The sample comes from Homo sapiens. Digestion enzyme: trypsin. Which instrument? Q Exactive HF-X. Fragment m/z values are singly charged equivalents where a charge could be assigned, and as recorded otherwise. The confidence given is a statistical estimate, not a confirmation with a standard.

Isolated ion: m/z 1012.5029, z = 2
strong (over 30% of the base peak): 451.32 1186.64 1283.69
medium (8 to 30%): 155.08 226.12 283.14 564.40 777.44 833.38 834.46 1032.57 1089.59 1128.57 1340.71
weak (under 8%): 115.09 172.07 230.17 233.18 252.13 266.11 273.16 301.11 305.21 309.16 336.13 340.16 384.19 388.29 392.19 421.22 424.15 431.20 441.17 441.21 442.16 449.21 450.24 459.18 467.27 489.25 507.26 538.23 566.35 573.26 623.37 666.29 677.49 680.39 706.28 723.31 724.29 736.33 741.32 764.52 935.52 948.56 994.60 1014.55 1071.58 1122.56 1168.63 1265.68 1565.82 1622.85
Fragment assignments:
- y1+ +K[TMTpro], 451.32
- y2+ +D, 566.35
- y3+ +G, 623.37
- y4+ +G, 680.39
- y5+ +P, 777.44
- y6+ +G, 834.46
- y7+ +T, 935.52
- y8+ +P, 1032.57
- y9+ +G, 1089.59
- y10+ +P, 1186.64
- y11+ +P, 1283.69
- y12+ +G, 1340.71
- y14+ +PQ, 1565.82
- y15+ +G, 1622.85
- b2+ +NG, 172.07
- b3+ +E, 301.11
- b5+ +TG, 459.18
- b8+ +PQG, 741.32
- y8-H2O+, 1014.55
- y9-H2O+, 1071.58
- y10-H2O+, 1168.63
- y11-H2O+, 1265.68
- b5-H2O+, 441.17
- b5-NH3+, 442.16
- b6-H2O+, 538.23
- b7-H2O+, 666.29
- b8-H2O+, 723.31
- b8-NH3+, 724.29
- int GP, 155.08
- int PQ, 226.12
- int GPP, 252.13
- int GPQ, 283.14
- int GPPG, 309.16
- int GPQG, 340.16
- int TGPQ, 384.19
- int PPGPT, 450.24
- int PPGPTG, 507.26
- whole tag, 305.21
Candidate peptides:
- NGETGPQGPPGPTGPGGDK[TMTpro] 99%
Elemental formula: C79[13C]7H135N23[15N]2O31; Mass error: -0.9 ppm; Bonds covered: 16 of 18; From protein: Collagen alpha-1(III) chain (COL3A1, P02461); Location: 611-629; Protein's organism: Homo sapiens; Neutral mass: 2022.991 Da